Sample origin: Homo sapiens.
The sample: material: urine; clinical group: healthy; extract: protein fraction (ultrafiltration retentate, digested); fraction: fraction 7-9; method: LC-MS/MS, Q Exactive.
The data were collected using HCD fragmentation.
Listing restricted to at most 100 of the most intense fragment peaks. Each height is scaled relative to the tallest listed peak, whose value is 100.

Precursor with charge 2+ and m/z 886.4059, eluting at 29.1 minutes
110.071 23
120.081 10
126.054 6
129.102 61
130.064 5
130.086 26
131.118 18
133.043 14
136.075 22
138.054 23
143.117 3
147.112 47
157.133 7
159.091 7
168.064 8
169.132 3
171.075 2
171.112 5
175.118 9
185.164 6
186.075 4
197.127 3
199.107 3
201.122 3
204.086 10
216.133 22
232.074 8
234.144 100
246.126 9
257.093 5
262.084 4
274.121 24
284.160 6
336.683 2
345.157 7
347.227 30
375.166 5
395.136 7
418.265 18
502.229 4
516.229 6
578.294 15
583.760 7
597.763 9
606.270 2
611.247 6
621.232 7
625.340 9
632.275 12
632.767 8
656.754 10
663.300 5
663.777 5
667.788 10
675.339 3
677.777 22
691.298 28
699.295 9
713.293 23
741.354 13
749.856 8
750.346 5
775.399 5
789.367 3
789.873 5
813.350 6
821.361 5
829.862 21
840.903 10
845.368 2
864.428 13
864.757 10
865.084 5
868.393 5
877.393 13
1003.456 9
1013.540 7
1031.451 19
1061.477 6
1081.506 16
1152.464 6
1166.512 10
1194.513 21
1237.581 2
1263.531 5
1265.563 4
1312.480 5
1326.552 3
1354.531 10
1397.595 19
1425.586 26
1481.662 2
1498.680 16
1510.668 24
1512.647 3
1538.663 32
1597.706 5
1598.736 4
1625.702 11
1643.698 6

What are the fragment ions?
129.102 [y(1)-H2O+]; 130.086 [y(1)-NH3+]; 133.043 [imm. C(cam)]; 136.075 [imm. Y]; 147.112 [y(1)+]; 159.091 [imm. W]; 201.122 [internal-LS]; 216.133 [y(2)-H2O+]; 232.074 [internal-C[Carbamidomethyl]A]; 234.144 [y(2)+]; 246.126 [a(2)+]; 262.084 [internal-C[Carbamidomethyl]T]; 274.121 [b(2)+]; 345.157 [internal-C[Carbamidomethyl]AL]; 347.227 [y(3)+]; 375.166 [b(3)+]; 395.136 [internal-YC[Carbamidomethyl]A]; 418.265 [y(4)+]; 516.229 [b(8)++]; 578.294 [y(5)+]; 597.763 [b(9)++]; 663.300 [a(5)+]; 677.777 [b(10)++]; 691.298 [b(5)+]; 713.293 [b(11)++]; 741.354 [y(6)+]; 813.350 [b(13)++]; 829.862 [y(13)++]; 845.368 [b(7)+]; 877.393 [p-H2O++]; 1003.456 [a(8)+]; 1031.451 [b(8)+]; 1081.506 [y(9)+]; 1166.512 [a(9)+]; 1194.513 [b(9)+]; 1326.552 [a(10)+]; 1354.531 [b(10)+]; 1425.586 [b(11)+]; 1481.662 [y(12)-NH3+]; 1498.680 [y(12)+]; 1510.668 [a(12)+]; 1538.663 [b(12)+]; 1597.706 [a(13)+]; 1625.702 [b(13)+]

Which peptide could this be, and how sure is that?
IC[Carbamidomethyl]TC[Carbamidomethyl]RPGWYC[Carbamidomethyl]ALSK 99%